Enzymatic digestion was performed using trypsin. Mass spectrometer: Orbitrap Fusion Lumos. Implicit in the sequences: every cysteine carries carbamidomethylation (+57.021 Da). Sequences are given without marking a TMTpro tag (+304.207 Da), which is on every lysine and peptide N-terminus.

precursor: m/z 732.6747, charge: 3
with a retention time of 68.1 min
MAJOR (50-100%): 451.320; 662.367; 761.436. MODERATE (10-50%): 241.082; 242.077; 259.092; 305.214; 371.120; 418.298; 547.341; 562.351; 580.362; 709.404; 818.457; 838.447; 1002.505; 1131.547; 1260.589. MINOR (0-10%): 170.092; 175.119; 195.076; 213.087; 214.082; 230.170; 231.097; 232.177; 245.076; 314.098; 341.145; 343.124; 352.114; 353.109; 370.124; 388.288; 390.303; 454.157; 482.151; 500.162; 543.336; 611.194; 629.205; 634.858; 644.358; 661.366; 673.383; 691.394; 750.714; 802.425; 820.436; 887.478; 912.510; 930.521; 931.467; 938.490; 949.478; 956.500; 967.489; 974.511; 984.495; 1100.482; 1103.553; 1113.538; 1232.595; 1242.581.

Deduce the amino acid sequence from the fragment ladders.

In neutral form, the 3+ precursor at m/z 732.6747 has a mass of 2195.002 Da.

y series from the C-terminal end, starting value H2O + H+ (19.018):
y1 451.320: +432.302 = K(+304.21)
y2 580.362: +129.042 = E
y3 709.404: +129.042 = E
y4 838.447: +129.043 = E
y5 967.489: +129.042 = E
Taking the last y ion from MH+ leaves 1228.52 = an unassigned stretch

b series, read from the N-terminus, beginning at a proton (1.007):
b1 418.298: +417.291 = L/I with the terminal +304.21
b2 547.341: +129.043 = E
b3 662.367: +115.026 = D
b4 761.436: +99.069 = V
b5 818.457: +57.021 = G
b(n) 1100.482: +282.025 = an unassigned stretch

Joining the ladders at b 1100.482 and y 967.489: 129.05 = E

Result: LEDVG[gap 282.025]EEEEEK, incomplete where a mass is shown. I and L are not distinguished.

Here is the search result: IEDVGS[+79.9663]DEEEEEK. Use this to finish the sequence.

S[+79.9663]D weighs 282.025, for the gap of 282.025.
Its calculated mass is 2195.002 Da, and the precursor gives 2195.002.

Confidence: secure, 99%
What each peak is: y1+ (451.320) | y2+ (580.362) | y3+ (709.404) | y4+ (838.447) | y5+ (967.489) | b1+ (418.298) | b2+ (547.341) | b3+ (662.367) | b4+ (761.436) | b5+ (818.457) | b7+ (1100.482) | y2-H2O+ (562.351) | y3-H2O+ (691.394) | y4-H2O+ (820.436) | y5-H2O+ (949.478) | b3-H2O+ (644.358) | b6-H3PO4+ (887.478) | b7-H3PO4+ (1002.505) | b8-H3PO4+ (1131.547) | b9-H3PO4+ (1260.589) | a1+ (390.303) | EE-CO internal (231.097) | EE-H2O internal (241.082) | ED internal (245.076) | EE internal (259.092) | cleaved tag (305.214)